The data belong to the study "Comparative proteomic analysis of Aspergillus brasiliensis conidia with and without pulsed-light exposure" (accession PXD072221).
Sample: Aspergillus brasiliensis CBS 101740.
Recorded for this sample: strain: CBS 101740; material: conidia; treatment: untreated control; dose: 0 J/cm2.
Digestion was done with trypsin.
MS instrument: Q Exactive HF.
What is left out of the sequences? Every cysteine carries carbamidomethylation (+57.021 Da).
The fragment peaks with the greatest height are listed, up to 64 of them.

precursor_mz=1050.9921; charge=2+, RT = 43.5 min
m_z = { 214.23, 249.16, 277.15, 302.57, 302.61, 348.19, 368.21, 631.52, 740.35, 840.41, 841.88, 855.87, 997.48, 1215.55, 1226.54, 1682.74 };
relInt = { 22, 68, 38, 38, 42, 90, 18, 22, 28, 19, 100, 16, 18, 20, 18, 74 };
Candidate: YIAAPSGSQNDSAVFETSEK
How sure: good, 90%
Modified residues: none
Calculated monoisotopic mass: 2099.9647 Da
Matched intensity: 69%
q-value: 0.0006
Protein's organism: Aspergillus brasiliensis
Ion assignments: 841.88 is y16²⁺, 348.19 is b3, 1682.74 is y16, 249.16 is a2, 277.15 is b2, 740.35 is y6, 997.48 is y9, 1226.54 is y11